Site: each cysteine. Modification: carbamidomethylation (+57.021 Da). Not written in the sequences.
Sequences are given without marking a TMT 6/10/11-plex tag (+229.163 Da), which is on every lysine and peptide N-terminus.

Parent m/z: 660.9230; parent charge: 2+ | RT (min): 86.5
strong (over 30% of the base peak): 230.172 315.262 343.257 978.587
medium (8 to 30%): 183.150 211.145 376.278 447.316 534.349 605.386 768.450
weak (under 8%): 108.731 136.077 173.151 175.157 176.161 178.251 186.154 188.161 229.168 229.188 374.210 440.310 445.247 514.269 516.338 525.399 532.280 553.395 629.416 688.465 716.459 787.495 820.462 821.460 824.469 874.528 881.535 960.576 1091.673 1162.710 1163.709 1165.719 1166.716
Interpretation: IPIYASAK (prob. 99%)
Elemental formula: C57[13C]8H107N11[15N]2O15 | Calculated mass: 1319.8219 Da | Error: +7.2 ppm | Matched intensity: 89% | Bonds covered: 7 of 7 | From protein: Beta-lactamase domain protein (Dhaf_4916, B8G0H4)
Fragment annotation: 376.278 (y_1), 447.316 (y_2), 534.349 (y_3), 605.386 (y_4), 768.450 (y_5), 881.535 (y_6), 978.587 (y_7), 343.257 (b_1), 440.310 (b_2), 553.395 (b_3), 716.459 (b_4), 787.495 (b_5), 874.528 (b_6), 516.338 (y_3-H2O), 960.576 (y_7-H2O), 315.262 (a_1), 525.399 (a_3), 688.465 (a_4), 183.150 (internal-PI-CO), 211.145 (internal-PI), 374.210 (internal-PIY), 445.247 (internal-PIYA), 532.280 (internal-PIYAS), 136.077 (imm Y), 230.172 (cleaved tag)

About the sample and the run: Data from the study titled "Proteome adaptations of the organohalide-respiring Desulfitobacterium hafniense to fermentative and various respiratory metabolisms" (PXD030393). Organism: Desulfitobacterium hafniense DCB-2. The sample: strain: DCB-2; material: cells; extract: OFF-Gel peptide fraction; fraction: 12. The digest was prepared with trypsin. Instrument and fragmentation method: Orbitrap Fusion Lumos, HCD.